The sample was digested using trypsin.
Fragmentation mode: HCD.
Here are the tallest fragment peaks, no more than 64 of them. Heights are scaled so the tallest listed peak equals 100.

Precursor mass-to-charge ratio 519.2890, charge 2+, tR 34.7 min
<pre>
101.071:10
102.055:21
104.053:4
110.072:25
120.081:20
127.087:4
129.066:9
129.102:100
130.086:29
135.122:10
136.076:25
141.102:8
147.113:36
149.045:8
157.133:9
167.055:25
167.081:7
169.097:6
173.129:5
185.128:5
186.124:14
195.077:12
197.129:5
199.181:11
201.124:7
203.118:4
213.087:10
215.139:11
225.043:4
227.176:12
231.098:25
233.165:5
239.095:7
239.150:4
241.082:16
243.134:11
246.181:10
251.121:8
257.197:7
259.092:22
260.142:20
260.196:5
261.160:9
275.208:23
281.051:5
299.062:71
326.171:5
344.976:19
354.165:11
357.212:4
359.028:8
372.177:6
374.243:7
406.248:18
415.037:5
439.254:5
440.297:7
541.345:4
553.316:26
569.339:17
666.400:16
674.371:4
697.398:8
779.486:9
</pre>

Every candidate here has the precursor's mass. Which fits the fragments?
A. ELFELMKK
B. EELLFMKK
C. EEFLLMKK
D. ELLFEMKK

Option B.

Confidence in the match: very high
Matched peaks:
  129.102 y1-18
  147.113 y1
  130.086 y1-17
  553.316 y4
  231.098 a2
  275.208 y2
  259.092 b2
  102.055 a1
  120.081 imm(F)
  406.248 y3
  241.082 b2-18
  666.400 y5
  354.165 b3-18
  779.486 y6
  257.197 y2-18
  374.243 internal-LLF
  372.177 b3
  104.053 imm(M)